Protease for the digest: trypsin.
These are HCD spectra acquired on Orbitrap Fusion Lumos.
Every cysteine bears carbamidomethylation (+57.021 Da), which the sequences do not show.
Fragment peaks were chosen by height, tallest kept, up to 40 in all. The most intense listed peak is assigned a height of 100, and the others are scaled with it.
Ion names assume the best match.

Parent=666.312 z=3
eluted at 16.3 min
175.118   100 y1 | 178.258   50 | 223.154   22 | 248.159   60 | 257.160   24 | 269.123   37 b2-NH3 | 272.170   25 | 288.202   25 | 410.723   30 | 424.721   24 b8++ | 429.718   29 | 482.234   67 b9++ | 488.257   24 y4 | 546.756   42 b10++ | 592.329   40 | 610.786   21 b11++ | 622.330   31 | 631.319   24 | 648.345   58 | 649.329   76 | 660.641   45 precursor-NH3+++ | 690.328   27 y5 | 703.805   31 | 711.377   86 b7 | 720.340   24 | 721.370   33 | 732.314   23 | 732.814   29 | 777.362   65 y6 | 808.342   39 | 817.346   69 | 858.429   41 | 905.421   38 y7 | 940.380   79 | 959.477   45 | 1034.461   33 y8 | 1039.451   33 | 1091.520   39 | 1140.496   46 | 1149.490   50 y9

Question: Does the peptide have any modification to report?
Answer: Modified: yes (oxidation on W13).

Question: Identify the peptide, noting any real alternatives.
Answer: ERPVATGHDEQSW(ox)AQNR
Estimated probability: 90%

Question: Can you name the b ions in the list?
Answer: b7, b8, b9, b10 and b11.

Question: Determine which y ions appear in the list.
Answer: y1, y4, y5, y6, y7, y8 and y9.

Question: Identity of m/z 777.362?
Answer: That peak, m/z 777.362, is y6: the last 6 residues (SWAQNR), charge 1+.